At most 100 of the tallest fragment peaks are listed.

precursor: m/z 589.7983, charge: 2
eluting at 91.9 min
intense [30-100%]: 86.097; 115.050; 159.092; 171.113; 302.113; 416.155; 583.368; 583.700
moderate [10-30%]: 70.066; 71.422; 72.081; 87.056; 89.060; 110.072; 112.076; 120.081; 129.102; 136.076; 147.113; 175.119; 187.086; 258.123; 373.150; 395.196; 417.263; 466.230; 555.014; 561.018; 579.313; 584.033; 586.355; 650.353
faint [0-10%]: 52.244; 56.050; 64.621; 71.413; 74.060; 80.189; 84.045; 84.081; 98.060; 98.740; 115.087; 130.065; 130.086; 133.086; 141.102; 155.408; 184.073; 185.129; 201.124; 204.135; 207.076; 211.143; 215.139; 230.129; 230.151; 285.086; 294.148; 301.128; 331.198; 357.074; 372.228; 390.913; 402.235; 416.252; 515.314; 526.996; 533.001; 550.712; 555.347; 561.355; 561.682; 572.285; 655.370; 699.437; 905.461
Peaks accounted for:
147.113 → y1
294.148 → y2
395.196 → y3
466.230 → y4
579.313 → y5
650.353 → y6
115.050 → b1
301.128 → b2
416.155 → b3
129.102 → y1-H2O
130.086 → y1-NH3
230.151 → y2-CH4SO
331.198 → y3-CH4SO
402.235 → y4-CH4SO
515.314 → y5-CH4SO
586.355 → y6-CH4SO
699.437 → y7-CH4SO
87.056 → a1
74.060 → imm T
84.081 → imm K-NH3
86.097 → imm L/I
159.092 → imm W
Candidates, best first:
#1 [Carbamyl]-AWDIAIATM[Oxidation]K - 85%
PTMs: carbamylation on the N-terminus and oxidation on M9
Protein's organism: Homo sapiens
Precursor neutral mass: 1177.582 Da
Order not fixed by the main ion series: none

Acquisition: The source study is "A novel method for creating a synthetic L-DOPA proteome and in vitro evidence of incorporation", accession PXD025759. Origin (species): Homo sapiens. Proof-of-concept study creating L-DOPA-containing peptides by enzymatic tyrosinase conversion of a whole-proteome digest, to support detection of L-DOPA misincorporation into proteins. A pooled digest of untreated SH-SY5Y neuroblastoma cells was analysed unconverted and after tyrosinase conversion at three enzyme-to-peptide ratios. Proteins were proteolysed with trypsin. Note that the instrument was Q Exactive.